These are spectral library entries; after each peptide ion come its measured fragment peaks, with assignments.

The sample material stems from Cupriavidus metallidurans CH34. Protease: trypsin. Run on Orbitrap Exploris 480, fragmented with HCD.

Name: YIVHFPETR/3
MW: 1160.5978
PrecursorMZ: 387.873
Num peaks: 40
129.1024 5
136.0756 100 immonium Y
141.1019 10
147.0445 5
158.0919 4 y1-NH3
159.1127 66
166.0609 8
169.0969 8
175.1185 20 y1
185.1650 4
187.1077 12
209.1405 4 int(VH-CO)
220.1076 5
233.1278 13
237.1343 14 int(VH)
249.1593 14 a2
251.6348 5 y4^2
254.1603 7
257.1392 8 int(HF-CO)
261.1230 15
265.6457 7
276.1665 14 y2
285.1335 9 int(HF)
303.1447 13
320.1706 9
322.1865 17
350.2186 6 int(IVH)
393.2224 7
393.6980 11 y6^2
405.2093 4 y3
452.2458 9
485.2445 10
502.2622 32 y4
530.2828 27
643.3661 14
649.3290 29 y5
650.3404 7
743.3497 8
786.3923 6 y6
806.4305 19
P(correct): 99%

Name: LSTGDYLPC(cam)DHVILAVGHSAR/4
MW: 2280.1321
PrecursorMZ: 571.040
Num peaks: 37
158.0929 15 y1-NH3
159.0768 20 int(TG)
161.0914 13
167.0818 14
171.0771 19
173.1279 34 a2
175.1187 27 y1
183.1493 22
201.1239 32 b2
216.0977 28
240.1343 18
251.1017 21
274.1028 46 int(TGD)
284.1614 16 b3-H2O
300.1145 13
325.1135 17
336.1200 29 int(GDY)
344.7711 13
418.2085 17
478.2282 19
510.1745 19 int(PC(cam)DH)
511.2669 30 y14^3
521.2989 17
527.2705 52 y5
609.2499 43
626.3338 42 y6
684.4636 23
697.3749 41 y7
698.3671 16
717.8607 17 y13^2
722.3290 26 int(PC(cam)DHVI)
766.3885 100 y14^2
810.4591 48 y8
823.4446 26
826.5412 36
923.5297 62 y9
1022.6063 23 y10
P(correct): 99%

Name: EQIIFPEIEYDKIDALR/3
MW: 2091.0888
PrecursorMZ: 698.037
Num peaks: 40
175.1187 54 y1
183.1492 23
185.1290 16 int(AL)
187.1078 16
197.1291 19
199.1080 42 int(PE-CO)
199.1796 40 int(II-CO)
211.1440 19
213.0871 19
215.1403 22
217.1346 17 int(FP-CO)
227.1020 93 int(PE)
227.1753 23 int(II)
231.0975 26
240.0976 40 b2-H2O
241.0816 24 b2-NH3
245.1280 21 int(FP)
249.1236 16
258.1083 48 b2
259.0905 51
325.1873 26
326.1737 19
340.1869 23 int(PEI)
353.1824 25 b3-H2O
359.2391 44 y3
372.1794 20
374.1716 19 int(FPE)
403.1633 19
474.2646 19 y4
618.3402 31 y10^2
715.4426 48 y6
731.3844 100 y12^2
804.9138 39 y13^2
830.4686 37 y7
993.5370 68 y8
1105.5515 17 y9-NH3
1122.5742 83 y9
1235.6797 35 y10
1364.7111 30 y11
1461.7478 36 y12
P(correct): 99%

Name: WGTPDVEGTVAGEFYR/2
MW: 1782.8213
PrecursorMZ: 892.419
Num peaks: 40
159.0915 37 immonium W
165.1021 12
169.1333 13
170.0599 10
175.1189 21 y1
185.0920 13 int(PD-CO)
197.1282 8
213.0867 74 int(PD)
227.0811 11
244.1078 43 b2
256.1076 7
276.1336 8
282.1226 8
296.1237 18 int(TPD-H2O)
312.1549 34 int(PDV)
314.1337 11 int(TPD)
328.1280 9
345.1555 26 b3
413.2021 9 int(TPDV)
441.1977 16 int(PDVE)
485.2508 16 y3
540.2095 7
581.2570 11
671.3142 29 y5
720.3418 10 y13^2
733.4076 7
742.3512 47 y6
804.4357 9
841.4196 32 y7
942.4667 21 y8
999.4880 100 y9
1110.5143 13 y10-H2O
1128.5308 92 y10
1227.5999 50 y11
1311.6805 7
1342.6254 29 y12
1439.6832 73 y13
1507.8024 15
1508.8015 16
1597.7526 11 y15
P(correct): 99%